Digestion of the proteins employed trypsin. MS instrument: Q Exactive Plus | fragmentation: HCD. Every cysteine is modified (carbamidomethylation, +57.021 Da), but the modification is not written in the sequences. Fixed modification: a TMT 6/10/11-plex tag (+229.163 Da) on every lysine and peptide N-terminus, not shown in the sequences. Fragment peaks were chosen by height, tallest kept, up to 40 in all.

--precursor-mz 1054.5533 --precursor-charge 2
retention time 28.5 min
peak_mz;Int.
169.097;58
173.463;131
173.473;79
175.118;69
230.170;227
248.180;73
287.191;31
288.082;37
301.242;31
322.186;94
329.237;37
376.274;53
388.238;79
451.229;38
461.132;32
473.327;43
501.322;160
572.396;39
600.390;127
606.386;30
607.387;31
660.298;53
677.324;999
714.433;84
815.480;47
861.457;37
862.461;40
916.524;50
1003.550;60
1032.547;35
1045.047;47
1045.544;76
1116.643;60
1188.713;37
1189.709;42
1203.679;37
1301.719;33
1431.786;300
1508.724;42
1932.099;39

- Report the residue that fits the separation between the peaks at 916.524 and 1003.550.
  Peak-to-peak difference 87.026; matches serine (S), residue mass 87.032.

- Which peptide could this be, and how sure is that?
    GTLVNTTSLSIDPEEFR	99%

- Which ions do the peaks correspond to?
  175.118	y1+ +R
322.186	y2+ +F
451.229	y3+ +E
677.324	y5+ +PE
1508.724	y13+
287.191	b1+ +G
388.238	b2+ +T
501.322	b3+ +L
600.390	b4+ +V
714.433	b5+ +N
815.480	b6+ +T
916.524	b7+ +T
1003.550	b8+ +S
1116.643	b9+ +L
1203.679	b10+ +S
1431.786	b12+ +ID
660.298	y5-NH3+
473.327	a3+
572.396	a4+
1045.544	precursor-H2O++
230.170	tag ion

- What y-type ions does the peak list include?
  y1, y2, y3, y5 and y13.